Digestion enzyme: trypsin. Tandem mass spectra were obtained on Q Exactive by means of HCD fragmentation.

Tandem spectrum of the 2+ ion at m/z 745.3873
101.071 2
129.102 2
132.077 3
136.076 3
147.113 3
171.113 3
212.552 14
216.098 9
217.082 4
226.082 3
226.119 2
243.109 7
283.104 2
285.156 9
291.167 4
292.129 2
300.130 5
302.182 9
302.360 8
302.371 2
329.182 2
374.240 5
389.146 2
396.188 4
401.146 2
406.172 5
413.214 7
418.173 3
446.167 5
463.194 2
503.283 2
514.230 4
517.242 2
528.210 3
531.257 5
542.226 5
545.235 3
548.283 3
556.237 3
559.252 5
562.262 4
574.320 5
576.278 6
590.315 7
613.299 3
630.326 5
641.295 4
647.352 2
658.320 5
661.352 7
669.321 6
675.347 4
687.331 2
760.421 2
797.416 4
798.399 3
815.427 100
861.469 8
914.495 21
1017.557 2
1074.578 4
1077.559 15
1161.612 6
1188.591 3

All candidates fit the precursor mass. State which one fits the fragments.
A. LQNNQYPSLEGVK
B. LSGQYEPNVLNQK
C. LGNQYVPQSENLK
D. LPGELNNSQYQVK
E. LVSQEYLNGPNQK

It is C, LGNQYVPQSENLK. Matched b and y ion counts: 1 for A, 1 for B, 12 for C, 2 for D and 1 for E.

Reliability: confident, 99%
Interpreted peaks: 147.113 y1, 374.240 y3, 503.283 y4, 590.315 y5, 815.427 y7, 914.495 y8, 1077.559 y9, 171.113 b2, 285.156 b3, 413.214 b4, 576.278 b5, 675.347 b6, 129.102 y1-H2O, 797.416 y7-H2O, 798.399 y7-NH3, 1188.591 y10-NH3, 396.188 b4-NH3, 559.252 b5-NH3, 658.320 b6-NH3, 548.283 a5, 647.352 a6, 216.098 internal QS, 217.082 internal SE, 226.119 internal PQ, 243.109 internal NQ, 292.129 internal QY, 300.130 internal GNQ, 406.172 internal NQY, 463.194 internal GNQY, 556.237 internal PQSEN, 669.321 internal PQSENL, 101.071 immonium Q, 136.076 immonium Y